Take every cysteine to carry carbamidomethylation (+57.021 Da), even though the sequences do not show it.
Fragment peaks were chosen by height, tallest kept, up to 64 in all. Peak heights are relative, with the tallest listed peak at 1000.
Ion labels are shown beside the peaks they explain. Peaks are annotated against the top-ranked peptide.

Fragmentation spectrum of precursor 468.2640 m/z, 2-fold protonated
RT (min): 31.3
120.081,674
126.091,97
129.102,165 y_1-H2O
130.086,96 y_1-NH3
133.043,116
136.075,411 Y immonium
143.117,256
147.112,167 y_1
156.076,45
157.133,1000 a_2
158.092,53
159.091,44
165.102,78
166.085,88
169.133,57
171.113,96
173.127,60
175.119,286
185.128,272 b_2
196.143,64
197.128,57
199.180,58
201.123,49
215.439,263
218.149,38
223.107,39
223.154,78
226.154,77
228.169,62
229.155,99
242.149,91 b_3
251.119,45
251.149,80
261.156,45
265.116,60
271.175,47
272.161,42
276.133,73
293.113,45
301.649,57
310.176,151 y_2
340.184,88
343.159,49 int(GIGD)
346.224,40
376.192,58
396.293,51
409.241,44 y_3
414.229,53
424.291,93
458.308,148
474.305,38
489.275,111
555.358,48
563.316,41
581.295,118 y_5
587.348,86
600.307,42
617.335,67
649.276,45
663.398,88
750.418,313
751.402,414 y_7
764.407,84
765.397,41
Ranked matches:
#1 ALGIGDVYK	almost certain, 99%
Monoisotopic mass: 934.5124 Da; Explained intensity: 38%; Bonds covered: 6 of 8; Source protein: Collagen alpha-5(VI) chain (Col6a5, A6H584); Position in protein: 1171-1179; Species: Mus musculus; Neutral mass: 934.513 Da; Cleavage: one end was not made by the enzyme; Order taken from the database: A1-L2, G5-D6

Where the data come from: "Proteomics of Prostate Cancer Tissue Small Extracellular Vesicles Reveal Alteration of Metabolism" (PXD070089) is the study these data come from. The analysed material came from Mus musculus. Sample details: material: prostate tissue small extracellular vesicles; extract: ultracentrifugation with iodixanol density cushion. The digest was prepared with trypsin. Instrument: Q Exactive HF (fragmentation by HCD).